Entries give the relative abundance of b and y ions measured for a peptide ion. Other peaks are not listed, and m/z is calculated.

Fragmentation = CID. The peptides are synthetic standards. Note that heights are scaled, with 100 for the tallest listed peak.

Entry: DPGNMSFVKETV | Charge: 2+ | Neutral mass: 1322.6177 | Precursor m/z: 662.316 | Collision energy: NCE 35
213.087 -- 1.3 "b2"
219.134 -- 3.9 "y2"
270.108 -- 1.0 "b3"
348.177 -- 2.1 "y3"
361.708 -- 0.1 "y6^2"
384.151 -- 7.7 "b4"
405.224 -- 0.3 "y7^2"
476.271 -- 32.4 "y4"
515.192 -- 16.5 "b5"
553.253 -- 10.9 "b10^2"
556.276 -- 2.1 "y10^2"
575.340 -- 12.1 "y5"
602.224 -- 8.5 "b6"
603.777 -- 100.0 "b11^2"
604.803 -- 56.3 "y11^2"
722.408 -- 8.9 "y6"
749.292 -- 10.4 "b7"
809.440 -- 23.9 "y7"
848.361 -- 47.6 "b8"
940.481 -- 10.6 "y8"
976.456 -- 8.4 "b9"
1054.524 -- 2.9 "y9"
1105.498 -- 13.9 "b10"
1111.545 -- 2.4 "y10"
1206.546 -- 5.1 "b11"
1208.598 -- 0.3 "y11"
//

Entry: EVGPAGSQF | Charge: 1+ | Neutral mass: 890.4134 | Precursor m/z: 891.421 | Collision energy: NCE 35
294.145 -- 1.1 "y2"
381.177 -- 0.9 "y3"
383.193 -- 0.1 "b4"
438.198 -- 2.7 "y4"
454.230 -- 3.0 "b5"
509.235 -- 0.3 "y5"
511.251 -- 2.0 "b6"
598.283 -- 6.1 "b7"
606.288 -- 29.1 "y6"
663.310 -- 100.0 "y7"
726.342 -- 22.6 "b8"
762.378 -- 0.7 "y8"
//

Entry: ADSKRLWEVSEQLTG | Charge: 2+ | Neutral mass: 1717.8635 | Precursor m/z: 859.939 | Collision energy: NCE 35
274.103 -- 0.2 "b3"
290.171 -- 0.5 "y3"
402.198 -- 0.1 "b4"
418.230 -- 3.4 "y4"
429.235 -- 1.8 "b7^2"
543.291 -- 2.0 "b9^2"
547.272 -- 0.5 "y5"
558.299 -- 6.0 "b5"
634.304 -- 5.9 "y6"
651.328 -- 4.4 "b11^2"
659.344 -- 6.1 "y11^2"
671.383 -- 17.4 "b6"
715.357 -- 39.7 "b12^2"
723.391 -- 5.9 "y12^2"
733.373 -- 7.4 "y7"
766.907 -- 100.0 "y13^2"
771.899 -- 71.6 "b13^2"
822.423 -- 54.3 "b14^2"
824.420 -- 8.2 "y14^2"
986.505 -- 29.9 "b8"
1048.495 -- 3.4 "y9"
1085.574 -- 55.5 "b9"
1161.579 -- 1.4 "y10"
1172.606 -- 7.9 "b10"
1301.648 -- 16.9 "b11"
1317.680 -- 2.9 "y11"
1429.707 -- 4.6 "b12"
1445.775 -- 0.4 "y12"
1542.791 -- 0.5 "b13"
//

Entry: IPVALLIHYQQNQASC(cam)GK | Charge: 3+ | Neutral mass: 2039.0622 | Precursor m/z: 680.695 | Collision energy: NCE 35
204.134 -- 0.5 "y2"
211.144 -- 2.3 "b2"
226.102 -- 0.6 "y4^2"
310.213 -- 2.3 "b3"
325.650 -- 0.6 "y6^2"
364.165 -- 1.9 "y3"
381.250 -- 5.7 "b4"
429.284 -- 3.0 "b8^2"
451.197 -- 4.4 "y4"
494.334 -- 5.7 "b5"
510.730 -- 2.3 "y9^2"
510.816 -- 2.3 "b9^2"
522.234 -- 9.6 "y5"
574.845 -- 4.4 "b10^2"
592.262 -- 4.8 "y10^2"
607.418 -- 6.0 "b6"
638.874 -- 5.5 "b11^2"
650.293 -- 4.0 "y6"
660.791 -- 9.6 "y11^2"
695.896 -- 2.4 "b12^2"
717.333 -- 15.7 "y12^2"
720.502 -- 1.9 "b7"
764.336 -- 6.8 "y7"
773.875 -- 22.2 "y13^2"
795.444 -- 3.6 "b14^2"
830.417 -- 34.0 "y14^2"
838.960 -- 0.4 "b15^2"
857.561 -- 9.6 "b8"
865.936 -- 100.0 "y15^2"
892.394 -- 5.8 "y8"
915.470 -- 53.7 "y16^2"
918.975 -- 1.1 "b16^2"
947.486 -- 5.6 "b17^2"
963.996 -- 45.7 "y17^2"
1020.453 -- 4.4 "y9"
1020.624 -- 4.4 "b9"
1148.683 -- 1.2 "b10"
1183.516 -- 3.7 "y10"
1276.741 -- 0.4 "b11"
1320.575 -- 1.6 "y11"
1390.784 -- 0.4 "b12"
1433.659 -- 0.4 "y12"
1546.743 -- 0.1 "y13"
1589.880 -- 0.1 "b14"
//

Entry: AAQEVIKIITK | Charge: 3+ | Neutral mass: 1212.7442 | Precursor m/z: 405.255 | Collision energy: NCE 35
143.081 -- 6.0 "b2"
147.113 -- 0.4 "y1"
181.126 -- 0.1 "y3^2"
237.668 -- 0.2 "y4^2"
248.160 -- 0.6 "y2"
271.140 -- 0.6 "b3"
301.715 -- 1.8 "y5^2"
358.257 -- 4.2 "y6^2"
361.245 -- 1.1 "y3"
370.719 -- 0.4 "b7^2"
400.183 -- 0.1 "b4"
427.261 -- 0.3 "b8^2"
474.329 -- 1.8 "y4"
483.803 -- 0.2 "b9^2"
499.251 -- 0.7 "b5"
534.327 -- 0.1 "b10^2"
536.342 -- 100.0 "y9^2"
571.861 -- 34.0 "y10^2"
602.424 -- 0.7 "y5"
612.335 -- 0.8 "b6"
715.508 -- 0.5 "y6"
740.430 -- 0.3 "b7"
814.576 -- 0.5 "y7"
853.514 -- 0.2 "b8"
943.619 -- 0.1 "y8"
966.598 -- 0.1 "b9"
//

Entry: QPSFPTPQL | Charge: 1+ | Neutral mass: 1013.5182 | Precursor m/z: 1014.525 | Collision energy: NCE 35
357.213 -- 86.9 "y3"
458.261 -- 3.0 "y4"
460.219 -- 1.8 "b4"
555.314 -- 100.0 "y5"
557.272 -- 0.2 "b5"
658.320 -- 14.1 "b6"
702.382 -- 25.2 "y6"
755.372 -- 1.3 "b7"
789.414 -- 19.6 "y7"
883.431 -- 46.9 "b8"
886.467 -- 6.3 "y8"
//